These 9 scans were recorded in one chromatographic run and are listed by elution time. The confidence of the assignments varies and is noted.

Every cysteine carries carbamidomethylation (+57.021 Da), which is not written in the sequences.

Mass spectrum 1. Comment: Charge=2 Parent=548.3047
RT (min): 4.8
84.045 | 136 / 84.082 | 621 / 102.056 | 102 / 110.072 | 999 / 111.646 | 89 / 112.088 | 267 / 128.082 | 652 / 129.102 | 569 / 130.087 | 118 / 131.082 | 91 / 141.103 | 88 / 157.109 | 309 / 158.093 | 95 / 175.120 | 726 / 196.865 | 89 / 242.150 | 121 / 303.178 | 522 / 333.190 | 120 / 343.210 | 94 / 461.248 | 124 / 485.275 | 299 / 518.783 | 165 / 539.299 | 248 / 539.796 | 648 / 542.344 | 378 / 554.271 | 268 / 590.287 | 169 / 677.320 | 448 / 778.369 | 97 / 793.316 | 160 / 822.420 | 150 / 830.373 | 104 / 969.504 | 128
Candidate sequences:
#1 RPQGDKAPAR - 0.55
Peak labels: y1 (175.120) | y3 (343.210) | y5 (542.344) | b5 (554.271) | b9++ (461.248) | y1-H2O (157.109) | y1-NH3 (158.093) | p-H2O++ (539.299) | p-NH3++ (539.796) | imm(Q-NH3) (84.045) | imm(K-NH3) (84.082) | imm(R-NH3) (112.088)

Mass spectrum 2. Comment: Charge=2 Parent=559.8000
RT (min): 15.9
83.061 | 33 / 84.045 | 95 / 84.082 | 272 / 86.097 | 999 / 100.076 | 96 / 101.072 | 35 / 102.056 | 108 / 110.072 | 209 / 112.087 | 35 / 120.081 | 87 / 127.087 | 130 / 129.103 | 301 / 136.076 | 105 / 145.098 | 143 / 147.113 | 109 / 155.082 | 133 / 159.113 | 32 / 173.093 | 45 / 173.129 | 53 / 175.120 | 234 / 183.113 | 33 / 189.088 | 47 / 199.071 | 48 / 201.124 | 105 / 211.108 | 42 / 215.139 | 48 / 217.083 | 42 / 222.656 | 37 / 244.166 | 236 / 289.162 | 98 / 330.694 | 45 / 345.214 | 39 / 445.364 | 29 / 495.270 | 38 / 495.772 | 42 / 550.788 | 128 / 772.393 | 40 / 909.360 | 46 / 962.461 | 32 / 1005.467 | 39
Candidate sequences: no confident match

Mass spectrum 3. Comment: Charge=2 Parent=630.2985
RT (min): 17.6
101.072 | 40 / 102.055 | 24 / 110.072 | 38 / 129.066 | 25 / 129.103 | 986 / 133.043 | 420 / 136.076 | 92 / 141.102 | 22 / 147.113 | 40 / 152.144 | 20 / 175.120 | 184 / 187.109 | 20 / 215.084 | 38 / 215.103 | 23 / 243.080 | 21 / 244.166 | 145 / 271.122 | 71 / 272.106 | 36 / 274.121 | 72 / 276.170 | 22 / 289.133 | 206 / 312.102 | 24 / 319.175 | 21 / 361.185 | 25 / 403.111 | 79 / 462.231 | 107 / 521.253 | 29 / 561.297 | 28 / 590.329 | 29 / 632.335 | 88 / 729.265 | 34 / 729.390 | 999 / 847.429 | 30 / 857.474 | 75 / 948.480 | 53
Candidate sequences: unknown

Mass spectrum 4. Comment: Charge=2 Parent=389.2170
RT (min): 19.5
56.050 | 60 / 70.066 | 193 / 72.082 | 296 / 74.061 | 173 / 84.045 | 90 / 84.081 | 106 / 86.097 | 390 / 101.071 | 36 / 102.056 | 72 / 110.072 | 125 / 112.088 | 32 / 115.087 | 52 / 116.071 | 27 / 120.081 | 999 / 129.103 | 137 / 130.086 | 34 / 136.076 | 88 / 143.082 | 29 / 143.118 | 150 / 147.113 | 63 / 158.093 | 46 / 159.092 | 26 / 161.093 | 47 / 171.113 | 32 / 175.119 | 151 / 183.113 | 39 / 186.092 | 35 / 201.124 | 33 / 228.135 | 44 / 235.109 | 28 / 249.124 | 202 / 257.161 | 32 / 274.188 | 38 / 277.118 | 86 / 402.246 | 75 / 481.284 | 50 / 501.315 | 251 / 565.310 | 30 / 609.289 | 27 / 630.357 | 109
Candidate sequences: no confident match

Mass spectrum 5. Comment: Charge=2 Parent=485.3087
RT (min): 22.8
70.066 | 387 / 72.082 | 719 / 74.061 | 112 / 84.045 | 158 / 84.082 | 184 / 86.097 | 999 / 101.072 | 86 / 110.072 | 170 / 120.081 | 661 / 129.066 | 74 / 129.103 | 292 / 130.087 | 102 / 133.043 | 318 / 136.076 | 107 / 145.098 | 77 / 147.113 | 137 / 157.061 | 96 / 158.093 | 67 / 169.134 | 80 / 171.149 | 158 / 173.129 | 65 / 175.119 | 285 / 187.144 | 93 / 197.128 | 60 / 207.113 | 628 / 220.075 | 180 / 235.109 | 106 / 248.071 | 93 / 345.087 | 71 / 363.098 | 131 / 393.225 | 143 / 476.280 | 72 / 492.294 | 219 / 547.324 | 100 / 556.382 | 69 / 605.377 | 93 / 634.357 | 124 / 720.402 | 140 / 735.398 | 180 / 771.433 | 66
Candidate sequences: unassigned

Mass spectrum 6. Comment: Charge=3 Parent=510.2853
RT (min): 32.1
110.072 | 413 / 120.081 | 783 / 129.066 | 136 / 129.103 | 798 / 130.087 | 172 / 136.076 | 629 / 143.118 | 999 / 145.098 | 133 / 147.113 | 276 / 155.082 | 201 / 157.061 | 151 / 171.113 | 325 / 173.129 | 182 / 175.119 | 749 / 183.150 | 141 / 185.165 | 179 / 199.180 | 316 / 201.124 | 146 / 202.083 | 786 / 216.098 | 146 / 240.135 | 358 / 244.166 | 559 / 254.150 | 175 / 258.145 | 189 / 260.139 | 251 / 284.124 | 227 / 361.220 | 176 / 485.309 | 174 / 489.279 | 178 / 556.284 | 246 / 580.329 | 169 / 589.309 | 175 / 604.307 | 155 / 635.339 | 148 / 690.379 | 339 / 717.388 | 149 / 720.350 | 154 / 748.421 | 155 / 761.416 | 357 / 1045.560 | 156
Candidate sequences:
#1 AQALVTDLGTAELAR - 0.40
Peak labels: y1 (175.119) | y7 (717.388)

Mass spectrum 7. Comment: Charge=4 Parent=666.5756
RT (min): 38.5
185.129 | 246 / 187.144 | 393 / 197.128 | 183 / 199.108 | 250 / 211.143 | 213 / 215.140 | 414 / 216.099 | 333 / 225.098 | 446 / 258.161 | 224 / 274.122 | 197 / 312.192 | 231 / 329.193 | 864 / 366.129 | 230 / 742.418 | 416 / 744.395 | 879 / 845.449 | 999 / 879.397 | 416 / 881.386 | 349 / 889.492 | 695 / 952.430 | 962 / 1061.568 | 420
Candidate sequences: unidentified

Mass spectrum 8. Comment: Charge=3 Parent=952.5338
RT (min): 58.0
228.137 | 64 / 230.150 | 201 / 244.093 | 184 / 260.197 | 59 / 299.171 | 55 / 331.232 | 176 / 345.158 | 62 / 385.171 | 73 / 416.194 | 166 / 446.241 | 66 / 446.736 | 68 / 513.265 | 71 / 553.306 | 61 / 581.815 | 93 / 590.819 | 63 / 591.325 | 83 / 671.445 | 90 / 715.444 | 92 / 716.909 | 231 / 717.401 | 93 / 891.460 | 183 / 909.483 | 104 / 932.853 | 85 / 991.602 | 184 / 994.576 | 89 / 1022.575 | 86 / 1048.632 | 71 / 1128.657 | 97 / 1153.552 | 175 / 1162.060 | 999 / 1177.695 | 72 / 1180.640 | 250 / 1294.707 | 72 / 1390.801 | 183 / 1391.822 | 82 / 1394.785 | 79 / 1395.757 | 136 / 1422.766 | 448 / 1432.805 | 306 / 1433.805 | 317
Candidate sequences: unassigned

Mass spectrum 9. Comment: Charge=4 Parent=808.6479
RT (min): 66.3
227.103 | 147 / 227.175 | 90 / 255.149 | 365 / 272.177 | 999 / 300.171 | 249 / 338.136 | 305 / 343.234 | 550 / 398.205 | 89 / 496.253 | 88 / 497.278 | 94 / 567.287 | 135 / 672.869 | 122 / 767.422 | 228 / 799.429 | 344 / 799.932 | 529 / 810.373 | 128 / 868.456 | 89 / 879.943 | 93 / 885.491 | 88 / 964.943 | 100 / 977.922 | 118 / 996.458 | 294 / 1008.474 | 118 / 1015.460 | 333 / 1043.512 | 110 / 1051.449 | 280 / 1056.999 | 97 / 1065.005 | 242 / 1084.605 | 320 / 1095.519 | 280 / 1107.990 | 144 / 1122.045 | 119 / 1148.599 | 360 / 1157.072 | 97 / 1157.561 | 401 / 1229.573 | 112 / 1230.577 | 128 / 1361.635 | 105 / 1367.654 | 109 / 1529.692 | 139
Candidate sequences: no reliable match

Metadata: The sample comes from Mus musculus. The study asks how glucose availability shapes the cargo of extracellular vesicles released by gastric cancer cells. GAN-KP mouse gastric cancer cells were cultured in normal glucose, high glucose or long-term high glucose (a model of chronic diabetes), and EVs from the conditioned media were profiled by proteomics and transcriptomics. Recorded for this sample: strain: GAN-KP gastric cancer cells; material: extracellular vesicles from conditioned medium. Peptides were generated by digestion with trypsin. The spectra were recorded on Q Exactive.